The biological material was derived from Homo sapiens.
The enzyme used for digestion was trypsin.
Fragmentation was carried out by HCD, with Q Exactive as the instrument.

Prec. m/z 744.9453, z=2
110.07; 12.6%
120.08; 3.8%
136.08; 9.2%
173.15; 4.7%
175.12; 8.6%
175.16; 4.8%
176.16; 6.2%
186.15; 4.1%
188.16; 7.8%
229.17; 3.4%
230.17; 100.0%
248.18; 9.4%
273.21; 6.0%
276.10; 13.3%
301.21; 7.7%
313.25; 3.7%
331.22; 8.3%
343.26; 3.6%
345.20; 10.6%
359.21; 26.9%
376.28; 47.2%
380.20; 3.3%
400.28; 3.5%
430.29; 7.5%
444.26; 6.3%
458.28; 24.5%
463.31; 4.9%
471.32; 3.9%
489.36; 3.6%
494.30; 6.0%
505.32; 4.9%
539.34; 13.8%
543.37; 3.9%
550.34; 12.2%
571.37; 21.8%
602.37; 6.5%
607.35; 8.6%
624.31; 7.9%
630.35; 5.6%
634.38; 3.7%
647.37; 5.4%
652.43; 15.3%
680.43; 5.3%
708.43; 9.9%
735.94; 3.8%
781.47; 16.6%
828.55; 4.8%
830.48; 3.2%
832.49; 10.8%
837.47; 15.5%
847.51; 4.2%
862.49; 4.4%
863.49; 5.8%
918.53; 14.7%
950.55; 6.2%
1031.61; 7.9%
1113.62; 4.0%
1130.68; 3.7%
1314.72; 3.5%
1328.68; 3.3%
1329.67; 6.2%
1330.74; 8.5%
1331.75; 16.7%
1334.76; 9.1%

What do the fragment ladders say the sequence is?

In neutral form, the 2+ precursor at m/z 744.9453 has a mass of 1487.876 Da.

y series read C-terminus first; origin at water plus a proton (19.018):
y1 376.28: +357.26 = K(+229.16)
y2 539.34: +163.06 = Y
y3 652.43: +113.09 = L/I
y4 781.47: +129.04 = E
y5 918.53: +137.06 = H
y6 1031.61: +113.08 = L/I
y7 1130.68: +99.07 = V
Step from the last y ion to MH+: 358.20 = E with the terminal +229.16

b ions, from the N-terminus, starting at a proton (1.007):
b1 359.21: +358.20 = E with the terminal +229.16
b2 458.28: +99.07 = V
b3 571.37: +113.09 = L/I
b4 708.43: +137.06 = H
b5 837.47: +129.04 = E
b6 950.55: +113.08 = L/I
b7 1113.62: +163.07 = Y
Last b ion to whole peptide (MH+, less water): 357.25 = K(+229.16)

The matched sequence, (+229.16)-EVLHELYK(+229.16), has a theoretical mass of 1487.875 Da. The ladders do not distinguish L from I.

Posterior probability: 99%
Ions assigned: immonium H 110.07 | immonium Y 136.08 | whole tag 230.17 | a1 331.22 | b1 359.21 | y1 376.28 | internal-LHE 380.20 | a2 430.29 | b2 458.28 | y2 539.34 | a3 543.37 | b3 571.37 | y3 652.43 | a4 680.43 | b4 708.43 | precursor-H2O++ 735.94 | y4 781.47 | b5 837.47 | y5 918.53 | b6 950.55 | y6 1031.61 | b7 1113.62 | y7 1130.68